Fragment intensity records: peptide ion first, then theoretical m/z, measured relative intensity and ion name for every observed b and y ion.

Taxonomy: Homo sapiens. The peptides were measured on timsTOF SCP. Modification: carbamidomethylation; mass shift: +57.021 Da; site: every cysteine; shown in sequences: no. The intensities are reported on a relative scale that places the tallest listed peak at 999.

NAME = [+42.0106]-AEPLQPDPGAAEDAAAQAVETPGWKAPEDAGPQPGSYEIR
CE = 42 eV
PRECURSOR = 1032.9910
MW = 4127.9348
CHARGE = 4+
#mz,Int.,ion
340.150,505,b3
411.211,464,y7^2
453.234,388,b4
475.241,529,y8^2
523.767,212,y9^2
552.278,623,y10^2
581.293,999,b5
587.796,253,y11^2
793.876,681,y15^2
821.415,429,y7
950.963,135,y17^2
1028.000,776,y19^2
1046.526,564,y9
1078.524,570,y20^2
1143.045,752,y21^2
1292.127,511,y24^2
1398.683,53,y27^2
END

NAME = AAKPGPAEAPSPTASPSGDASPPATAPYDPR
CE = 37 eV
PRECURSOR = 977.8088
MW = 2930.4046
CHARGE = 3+
#mz,Int.,ion
271.176,220,b3
272.172,253,y2
542.775,999,y10^2
586.291,340,y11^2
588.306,353,b13^2
621.809,406,y12^2
647.315,283,y5
707.833,233,y14^2
718.352,143,y6
722.383,266,b8
759.383,260,b17^2
799.876,326,y16^2
819.400,170,y7
845.408,423,b19^2
880.926,453,b20^2
924.442,506,b21^2
972.969,150,b22^2
987.489,146,y9
1084.542,230,y10
1105.522,206,y23^2
1107.537,343,b25^2
1171.574,240,y11
1246.643,127,b14
1331.125,236,y28^2
1333.675,173,b15
1357.638,233,y13
END

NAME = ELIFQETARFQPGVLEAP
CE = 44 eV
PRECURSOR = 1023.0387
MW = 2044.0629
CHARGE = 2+
#mz,Int.,ion
243.134,226,b2
356.218,556,b3
429.234,707,y4
503.286,999,b4
682.377,405,y7
760.388,245,b6
810.436,283,y8
1088.573,424,b9
1113.605,113,y10
END

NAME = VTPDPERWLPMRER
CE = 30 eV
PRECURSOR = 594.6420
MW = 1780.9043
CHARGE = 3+
#mz,Int.,ion
344.682,909,y5^2
460.263,659,y3
491.243,589,b8^2
685.362,769,y10^2
688.356,340,y5
742.875,410,y11^2
791.401,999,y12^2
804.404,595,b13^2
841.925,385,y13^2
END

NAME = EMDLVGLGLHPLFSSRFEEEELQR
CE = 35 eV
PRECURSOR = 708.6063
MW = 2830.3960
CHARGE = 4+
#mz,Int.,ion
376.117,272,b3
489.201,485,b4
705.336,999,y11^2
778.871,889,y12^2
835.413,691,y13^2
883.939,691,y14^2
952.469,617,y15^2
1009.010,624,y16^2
1037.521,272,y17^2
1122.574,727,y19^2
END